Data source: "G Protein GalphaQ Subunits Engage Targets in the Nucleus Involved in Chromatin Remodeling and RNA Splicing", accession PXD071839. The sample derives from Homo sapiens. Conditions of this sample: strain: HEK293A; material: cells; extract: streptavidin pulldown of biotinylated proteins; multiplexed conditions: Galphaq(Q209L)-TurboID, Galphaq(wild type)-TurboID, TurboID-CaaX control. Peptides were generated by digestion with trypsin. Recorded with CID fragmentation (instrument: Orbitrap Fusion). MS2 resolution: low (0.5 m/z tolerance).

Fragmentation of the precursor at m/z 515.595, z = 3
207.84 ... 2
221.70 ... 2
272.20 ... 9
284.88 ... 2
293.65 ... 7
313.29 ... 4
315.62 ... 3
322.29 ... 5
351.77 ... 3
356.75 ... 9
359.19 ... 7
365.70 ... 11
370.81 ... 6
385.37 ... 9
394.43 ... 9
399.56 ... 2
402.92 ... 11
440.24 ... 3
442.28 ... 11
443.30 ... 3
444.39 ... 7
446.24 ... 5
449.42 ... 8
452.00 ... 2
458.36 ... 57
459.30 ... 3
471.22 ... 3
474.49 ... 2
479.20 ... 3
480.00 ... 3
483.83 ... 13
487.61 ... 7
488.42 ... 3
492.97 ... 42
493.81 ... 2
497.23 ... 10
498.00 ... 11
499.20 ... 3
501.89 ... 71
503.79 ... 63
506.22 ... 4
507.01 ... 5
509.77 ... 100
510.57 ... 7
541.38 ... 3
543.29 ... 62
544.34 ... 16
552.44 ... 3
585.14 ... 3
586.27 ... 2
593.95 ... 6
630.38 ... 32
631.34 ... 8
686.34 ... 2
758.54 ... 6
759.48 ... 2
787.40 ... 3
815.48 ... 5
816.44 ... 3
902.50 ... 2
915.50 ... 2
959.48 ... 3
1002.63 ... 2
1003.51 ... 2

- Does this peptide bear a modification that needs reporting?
  Yes. Modification entry: a TMTpro tag on the N-terminus.

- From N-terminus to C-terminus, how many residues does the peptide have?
  13 residues long.

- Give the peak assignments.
  y3 (359.19); y4 (446.24); y5 (543.29); y5(2+) (272.20); y6 (630.38); y6(2+) (315.62); y7 (758.54); y8 (815.48); y9 (902.50); y10 (959.48); y12(2+) (552.44); b1 (442.28); b5(2+) (365.70); b6 (787.40); b6(2+) (394.43); b7 (915.50); b7(2+) (458.36); b8 (1002.63); b8(2+) (501.89); b10(2+) (593.95); b5-18(2+) (356.75); b6-18(2+) (385.37); b8-18(2+) (492.97); prec-18(3+) (509.77); b1+i (443.30); y5+i (544.34); y6+i (631.34); y7+i (759.48); y8+i (816.44)

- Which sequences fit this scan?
  - [TMTpro]-HGSGSGQSPSPSR	0.99